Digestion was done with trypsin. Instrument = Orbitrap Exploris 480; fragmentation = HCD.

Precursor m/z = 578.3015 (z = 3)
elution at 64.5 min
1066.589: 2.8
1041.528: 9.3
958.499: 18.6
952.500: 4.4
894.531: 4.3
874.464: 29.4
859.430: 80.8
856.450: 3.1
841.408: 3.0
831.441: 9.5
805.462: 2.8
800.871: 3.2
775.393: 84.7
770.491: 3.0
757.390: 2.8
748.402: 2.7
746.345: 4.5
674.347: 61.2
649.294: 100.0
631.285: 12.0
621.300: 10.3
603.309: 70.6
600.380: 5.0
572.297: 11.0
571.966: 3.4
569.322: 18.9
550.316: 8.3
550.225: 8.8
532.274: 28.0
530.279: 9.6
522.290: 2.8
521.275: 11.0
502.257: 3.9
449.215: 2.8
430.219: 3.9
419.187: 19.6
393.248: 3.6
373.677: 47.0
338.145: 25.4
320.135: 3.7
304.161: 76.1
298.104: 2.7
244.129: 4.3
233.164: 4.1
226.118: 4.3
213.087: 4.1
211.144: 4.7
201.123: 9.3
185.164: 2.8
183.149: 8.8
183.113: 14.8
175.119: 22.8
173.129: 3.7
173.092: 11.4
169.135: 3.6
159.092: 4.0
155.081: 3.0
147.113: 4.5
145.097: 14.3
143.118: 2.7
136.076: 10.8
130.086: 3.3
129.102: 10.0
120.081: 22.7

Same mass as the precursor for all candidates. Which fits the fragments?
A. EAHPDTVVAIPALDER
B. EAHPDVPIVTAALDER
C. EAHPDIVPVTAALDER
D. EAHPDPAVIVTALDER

B, which is EAHPDVPIVTAALDER.

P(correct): 99%
Fragment ions: 173.092 [a2], 173.129 [internal VT-CO], 175.119 [y1], 183.113 [internal VT-H2O], 183.149 [internal PI-CO], 201.123 [internal VT], 211.144 [internal PI], 213.087 [internal PD], 226.118 [internal TAA-H2O], 244.129 [internal TAA], 304.161 [y2], 320.135 [b3-H2O], 338.145 [b3], 373.677 [b7(2+)], 419.187 [y3], 430.219 [b8(2+)], 449.215 [internal HPDV], 521.275 [b10-H2O(2+)], 522.290 [internal PDVPI], 530.279 [b10(2+)], 532.274 [y4], 550.225 [b5], 572.297 [parent-H2O(3+)], 603.309 [y5], 621.300 [a6], 631.285 [b6-H2O], 649.294 [b6], 674.347 [y6], 746.345 [b7], 757.390 [y7-H2O], 775.393 [y7], 831.441 [a8], 856.450 [y8-H2O], 859.430 [b8], 874.464 [y8], 958.499 [b9], 1041.528 [b10-H2O], 1066.589 [y10-H2O]